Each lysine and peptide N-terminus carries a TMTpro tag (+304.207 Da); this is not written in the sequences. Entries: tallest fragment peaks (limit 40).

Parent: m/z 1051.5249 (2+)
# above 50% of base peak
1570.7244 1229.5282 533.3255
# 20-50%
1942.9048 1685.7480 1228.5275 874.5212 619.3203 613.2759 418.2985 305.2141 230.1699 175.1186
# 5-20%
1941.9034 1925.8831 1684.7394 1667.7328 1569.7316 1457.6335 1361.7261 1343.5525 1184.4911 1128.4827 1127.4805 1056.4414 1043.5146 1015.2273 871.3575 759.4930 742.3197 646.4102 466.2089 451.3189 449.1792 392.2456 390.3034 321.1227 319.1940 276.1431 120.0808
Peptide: LDILDTAGQEEFGAM[+31.9898]R (90%)
PTMs: dioxidation on M15
Molecular formula: C83[13C]7H145N21[15N]2O32S
Error: +1.4 ppm
Backbone bonds with an ion: 12 of 15
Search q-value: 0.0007
Order not shown by the fragments: G8-Q9, G13-M15
Fragment matches: Imm-F 120.08; y1 175.12; tag ion 305.21; y2-NH3 321.12; a1 390.30; b1 418.30; y4-NH3 449.18; y4 466.21; b2 533.33; y5 613.28; b3 646.41; y6 742.32; b4 759.49; y7 871.36; b5 874.52; y9 1056.44; y10 1127.48; y11 1228.53; y12 1343.55; y14 1569.73; y15-NH3 1667.73; y15 1684.74

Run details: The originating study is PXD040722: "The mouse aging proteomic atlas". organism=Mus musculus. Sample details: strain: C57BL/6J; genotype: wild type; mixed in run: ages 6, 15, 24 and 30 months. enzyme=trypsin. MS instrument: Orbitrap Fusion Lumos.